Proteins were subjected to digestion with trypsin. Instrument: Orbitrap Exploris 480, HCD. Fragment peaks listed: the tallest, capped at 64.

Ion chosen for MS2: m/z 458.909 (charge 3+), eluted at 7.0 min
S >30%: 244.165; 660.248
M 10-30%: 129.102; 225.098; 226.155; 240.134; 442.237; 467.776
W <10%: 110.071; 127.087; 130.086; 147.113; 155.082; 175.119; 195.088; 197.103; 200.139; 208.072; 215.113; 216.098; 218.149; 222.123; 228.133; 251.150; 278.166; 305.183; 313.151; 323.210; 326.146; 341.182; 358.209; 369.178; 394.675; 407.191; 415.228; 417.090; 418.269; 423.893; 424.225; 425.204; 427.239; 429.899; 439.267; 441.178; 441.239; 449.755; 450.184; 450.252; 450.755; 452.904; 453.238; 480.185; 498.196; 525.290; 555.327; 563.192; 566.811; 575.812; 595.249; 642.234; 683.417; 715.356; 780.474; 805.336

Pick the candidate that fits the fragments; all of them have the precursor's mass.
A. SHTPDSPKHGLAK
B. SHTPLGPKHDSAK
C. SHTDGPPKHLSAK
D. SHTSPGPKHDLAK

The answer is C. Matches among the b and y ions: 6 for A, 7 for B, 17 for C and 6 for D.

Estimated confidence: 99%
Assigned peaks:
129.102,y1-H2O+
225.098,b2+
467.776,y9++
147.113,y1+
575.812,y11++
780.474,y7+
498.196,b5+
453.238,p-NH3+++
130.086,y1-NH3+
452.904,p-H2O+++
555.327,y5+
429.899,y12+++
110.071,imm. H
441.178,b4+
197.103,a2+
278.166,y5++
305.183,y3+
480.185,b5-H2O+
418.269,y4+
683.417,y6+
200.139,y2-H2O+
439.267,y8++
218.149,y2+
525.290,y10++
566.811,y11-H2O++
326.146,b3+
595.249,b6+
323.210,internal-PPK